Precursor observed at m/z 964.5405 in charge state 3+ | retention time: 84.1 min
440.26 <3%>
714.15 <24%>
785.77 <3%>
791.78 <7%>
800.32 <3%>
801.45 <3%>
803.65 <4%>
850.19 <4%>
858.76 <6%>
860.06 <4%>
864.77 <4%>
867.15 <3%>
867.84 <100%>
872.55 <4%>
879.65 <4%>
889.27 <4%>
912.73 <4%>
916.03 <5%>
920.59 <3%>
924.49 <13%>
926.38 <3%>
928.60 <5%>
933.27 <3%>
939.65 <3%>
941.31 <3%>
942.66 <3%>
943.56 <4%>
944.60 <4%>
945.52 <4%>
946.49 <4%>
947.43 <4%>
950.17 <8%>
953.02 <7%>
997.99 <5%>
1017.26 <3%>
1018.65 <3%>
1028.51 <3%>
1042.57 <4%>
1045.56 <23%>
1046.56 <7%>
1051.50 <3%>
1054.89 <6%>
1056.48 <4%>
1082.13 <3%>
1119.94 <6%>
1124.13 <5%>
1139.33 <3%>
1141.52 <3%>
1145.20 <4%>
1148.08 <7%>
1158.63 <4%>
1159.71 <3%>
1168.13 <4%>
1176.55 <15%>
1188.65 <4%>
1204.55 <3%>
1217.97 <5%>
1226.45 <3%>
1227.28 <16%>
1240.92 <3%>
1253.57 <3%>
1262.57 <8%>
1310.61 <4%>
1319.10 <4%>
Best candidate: [Carbamyl]-LVLATGGENFIPPIPGTDLHGVFSIRK (outside chance)
Annotation:
867.84	y(16)++
714.15	y(13)++
1045.56	b(10)
1176.55	y(22)++
924.49	y(17)++
1262.57	y(24)++
1046.56	b(10) iso1
1158.63	b(11)
943.56	y(8)
1159.71	b(11) iso1
440.26	b(4)
1028.51	b(10)-NH3

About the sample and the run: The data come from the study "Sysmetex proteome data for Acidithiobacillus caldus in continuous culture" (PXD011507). Sample origin: Acidithiobacillus caldus. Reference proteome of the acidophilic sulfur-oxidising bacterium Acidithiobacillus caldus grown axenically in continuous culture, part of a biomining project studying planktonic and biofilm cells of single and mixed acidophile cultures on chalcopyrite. Recorded for this sample: strain: DSM 8584; genome: GCF_000175575.2; setting: axenic continuous culture, 38 °C; medium: Mackintosh basal salt medium with 5 mM potassium tetrathionate, pH 2.0. The protein sample was treated with trypsin for digestion. Precursors were fragmented using CID; instrument: LTQ Orbitrap Elite. The fragment scans are low resolution (about ±0.5 m/z).